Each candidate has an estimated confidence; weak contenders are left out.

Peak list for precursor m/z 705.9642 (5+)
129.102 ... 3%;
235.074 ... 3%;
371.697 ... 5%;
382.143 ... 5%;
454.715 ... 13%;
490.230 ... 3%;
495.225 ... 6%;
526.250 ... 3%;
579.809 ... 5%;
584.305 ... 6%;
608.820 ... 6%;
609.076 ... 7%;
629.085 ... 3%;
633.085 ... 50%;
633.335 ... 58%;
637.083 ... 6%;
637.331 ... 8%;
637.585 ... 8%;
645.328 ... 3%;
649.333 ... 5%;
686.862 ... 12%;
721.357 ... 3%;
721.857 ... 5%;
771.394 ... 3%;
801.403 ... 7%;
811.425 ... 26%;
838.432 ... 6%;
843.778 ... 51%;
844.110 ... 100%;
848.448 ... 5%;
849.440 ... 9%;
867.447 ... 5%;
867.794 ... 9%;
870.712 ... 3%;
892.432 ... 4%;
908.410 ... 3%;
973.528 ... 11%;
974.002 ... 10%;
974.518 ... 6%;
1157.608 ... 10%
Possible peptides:
* SM(ox)FLSTAATAPPSSSKPGPPPQSKPNSSFRPPQK [90%]
Elemental formula: C155H245N43O49S | Calculated mass: 3524.7722 Da | Precursor mass error: +3.5 ppm | Cleavages seen: 9 of 33 | From protein: Serine/threonine-protein kinase PAK 6 (PAK6, Q9NQU5) | Taxon: Homo sapiens | Neutral mass: 3524.785 Da
Peaks accounted for: y1-H2O (129.102); b2 (235.074); b3 (382.143); b4 (495.225); PPSSSK internal (584.305); y18+++ (649.333); y12++ (686.862); y23+++ (811.425); y24+++ (843.778); y24+++ isotope (844.110); y25+++ (867.447); b9-H2O (908.410); y18++ (973.528); y10 (1157.608)

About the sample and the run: Organism of origin: Homo sapiens. The peptides come from proteins digested with trypsin. Fragmentation method: HCD.